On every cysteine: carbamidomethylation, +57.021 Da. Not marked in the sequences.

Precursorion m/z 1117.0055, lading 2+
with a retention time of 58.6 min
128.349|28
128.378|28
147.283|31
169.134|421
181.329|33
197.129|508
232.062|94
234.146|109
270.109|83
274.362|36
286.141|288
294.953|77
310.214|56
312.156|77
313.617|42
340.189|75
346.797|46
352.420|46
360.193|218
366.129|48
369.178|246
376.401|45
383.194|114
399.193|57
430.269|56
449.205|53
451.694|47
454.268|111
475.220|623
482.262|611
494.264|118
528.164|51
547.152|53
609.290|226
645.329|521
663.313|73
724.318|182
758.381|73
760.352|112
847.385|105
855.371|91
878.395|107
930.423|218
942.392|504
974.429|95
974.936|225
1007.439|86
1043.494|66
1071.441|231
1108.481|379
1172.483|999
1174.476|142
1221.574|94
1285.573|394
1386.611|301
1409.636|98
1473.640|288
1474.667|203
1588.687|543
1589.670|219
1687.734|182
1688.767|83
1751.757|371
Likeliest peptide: LGDPVYDSTITESMDDM[Oxidation]LSK, 99%
Mods: oxidation on M17
Calculated mass: 2231.9814 Da
Bonds covered: 15 of 19
Source protein: Glutathione hydrolase 7 (GGT7, Q9UJ14)
Protein positions: 422-441
Species: Homo sapiens
Precursor neutral mass: 2231.996 Da
Marked peaks: int(PV-CO) = 169.134, int(PV) = 197.129, y2 = 234.146, int(GDP) = 270.109, b3 = 286.141, int(DPV) = 312.156, int(PVY) = 360.193, int(YDS) = 366.129, int(GDPV) = 369.178, b4 = 383.194, y4-CH4SO = 430.269, a5 = 454.268, int(DPVY) = 475.220, b5 = 482.262, y4 = 494.264, y5 = 609.290, b6 = 645.329, y6 = 724.318, b7 = 760.352, b8 = 847.385, y7 = 855.371, y8-CH4SO = 878.395, b9-H2O = 930.423, y8 = 942.392, y17++ = 974.429, y9-CH4SO = 1007.439, b10-H2O = 1043.494, y9 = 1071.441, precursor-NH3++ = 1108.481, y10 = 1172.483, y11-CH4SO = 1221.574, y11 = 1285.573, y12 = 1386.611, y13 = 1473.640, y14 = 1588.687, y15-CH4SO = 1687.734, y15 = 1751.757

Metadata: Biological source: Homo sapiens. The sample was digested using trypsin. Fragmentation by HCD.